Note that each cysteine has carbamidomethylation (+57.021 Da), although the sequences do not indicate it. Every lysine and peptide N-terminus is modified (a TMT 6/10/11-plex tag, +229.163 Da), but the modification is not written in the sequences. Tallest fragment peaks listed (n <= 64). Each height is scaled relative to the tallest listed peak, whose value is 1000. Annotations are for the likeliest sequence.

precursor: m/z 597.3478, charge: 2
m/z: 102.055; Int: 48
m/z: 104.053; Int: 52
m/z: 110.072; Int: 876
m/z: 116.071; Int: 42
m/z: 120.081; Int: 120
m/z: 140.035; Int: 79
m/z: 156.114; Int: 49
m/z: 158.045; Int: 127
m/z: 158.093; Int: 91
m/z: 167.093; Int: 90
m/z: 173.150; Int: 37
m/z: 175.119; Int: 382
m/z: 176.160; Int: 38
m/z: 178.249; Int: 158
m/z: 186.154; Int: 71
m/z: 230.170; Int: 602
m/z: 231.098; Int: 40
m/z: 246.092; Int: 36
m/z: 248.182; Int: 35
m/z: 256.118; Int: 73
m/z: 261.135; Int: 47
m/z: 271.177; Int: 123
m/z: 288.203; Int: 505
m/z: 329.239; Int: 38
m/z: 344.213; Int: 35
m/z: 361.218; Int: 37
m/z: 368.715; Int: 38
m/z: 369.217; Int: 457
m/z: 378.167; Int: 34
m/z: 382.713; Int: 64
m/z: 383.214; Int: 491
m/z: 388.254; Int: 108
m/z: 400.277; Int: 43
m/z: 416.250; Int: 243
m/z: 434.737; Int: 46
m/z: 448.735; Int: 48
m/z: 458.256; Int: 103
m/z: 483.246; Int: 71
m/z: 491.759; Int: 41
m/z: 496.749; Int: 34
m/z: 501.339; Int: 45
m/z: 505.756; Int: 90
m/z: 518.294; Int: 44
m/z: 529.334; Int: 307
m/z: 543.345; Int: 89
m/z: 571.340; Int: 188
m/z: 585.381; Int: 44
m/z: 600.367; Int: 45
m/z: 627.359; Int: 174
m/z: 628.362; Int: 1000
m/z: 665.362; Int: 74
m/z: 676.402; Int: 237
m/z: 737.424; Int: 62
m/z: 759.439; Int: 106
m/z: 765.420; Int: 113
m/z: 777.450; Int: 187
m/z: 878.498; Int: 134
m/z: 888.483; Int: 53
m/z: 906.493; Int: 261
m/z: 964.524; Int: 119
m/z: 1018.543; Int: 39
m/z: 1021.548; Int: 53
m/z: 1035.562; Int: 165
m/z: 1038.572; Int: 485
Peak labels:
- 102.055: imm E
- 120.081: imm F
- 158.093: y1-17
- 175.119: y1
- 230.170: tag ion
- 271.177: y2-17
- 288.203: y2
- 378.167: int FTE
- 388.254: a1
- 416.250: b1
- 501.339: a2
- 518.294: y4
- 529.334: b2
- 665.362: y5
- 676.402: b3
- 759.439: b4-18
- 777.450: b4
- 878.498: a5
- 888.483: b5-18
- 906.493: b5
First choice: WLFTEIR (very high)
Chemical formula: C55[13C]4H89N12[15N]O13 | Precursor error: +0.3 ppm | Bonds covered: 6 of 6 | Precursor neutral mass: 1192.681 Da | Order taken from the database: none

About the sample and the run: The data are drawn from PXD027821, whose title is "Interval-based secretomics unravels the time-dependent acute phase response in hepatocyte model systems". The sample under study is from Homo sapiens. Sample conditions: material: secretome (cell culture supernatant). The peptides result from digestion with trypsin. Acquisition was done on Q Exactive.